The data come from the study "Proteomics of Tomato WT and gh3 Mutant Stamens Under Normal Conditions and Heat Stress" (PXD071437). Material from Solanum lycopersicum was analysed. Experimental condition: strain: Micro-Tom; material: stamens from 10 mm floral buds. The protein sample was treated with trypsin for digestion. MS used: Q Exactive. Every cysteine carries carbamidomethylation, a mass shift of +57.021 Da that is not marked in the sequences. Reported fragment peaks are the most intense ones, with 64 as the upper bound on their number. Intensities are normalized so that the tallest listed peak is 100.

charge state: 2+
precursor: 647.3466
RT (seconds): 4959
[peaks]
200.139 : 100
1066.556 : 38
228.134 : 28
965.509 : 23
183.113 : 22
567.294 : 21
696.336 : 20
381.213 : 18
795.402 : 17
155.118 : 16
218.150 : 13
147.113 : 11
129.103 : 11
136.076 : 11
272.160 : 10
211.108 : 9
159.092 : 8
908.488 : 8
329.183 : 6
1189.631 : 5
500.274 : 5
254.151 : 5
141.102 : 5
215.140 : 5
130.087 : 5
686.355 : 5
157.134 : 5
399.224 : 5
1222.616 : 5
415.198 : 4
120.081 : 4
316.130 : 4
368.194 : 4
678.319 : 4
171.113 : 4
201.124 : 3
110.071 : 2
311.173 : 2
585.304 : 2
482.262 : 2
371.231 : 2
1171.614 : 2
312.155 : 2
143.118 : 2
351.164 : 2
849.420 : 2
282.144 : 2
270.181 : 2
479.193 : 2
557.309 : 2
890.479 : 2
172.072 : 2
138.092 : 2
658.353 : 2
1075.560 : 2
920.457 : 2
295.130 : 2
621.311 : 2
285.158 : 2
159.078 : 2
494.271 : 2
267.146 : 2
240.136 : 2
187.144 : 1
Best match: NLTGLVEWYAK
Match confidence: 99%
Close rivals: -
Molecular formula: C61H92N14O17
Monoisotopic mass: 1292.6765 Da
Share of listed intensity explained: 80%
Backbone bonds with an ion: 9 of 10
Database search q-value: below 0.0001
Order taken from the database: N1-L2
Labelled peaks:
129.103	y1-18
130.087	y1-17
136.076	imm(Y)
143.118	internal GL-28
147.113	y1
159.078	internal TG
159.092	imm(W)
171.113	internal GL
187.144	internal LT-28
200.139	a2
201.124	y2-17
211.108	b2-17
215.140	internal LT
218.150	y2
228.134	b2
254.151	internal LTG-18
270.181	internal GLV
272.160	internal LTG
311.173	b3-18
312.155	b3-17
316.130	internal EW
329.183	b3
368.194	b4-18
371.231	internal TGLV
381.213	y3
399.224	internal GLVE
415.198	internal VEW
479.193	internal EWY
482.262	b5-17
567.294	y4
678.319	y5-18
696.336	y5
795.402	y6
890.479	y7-18
908.488	y7
965.509	y8
1066.556	y9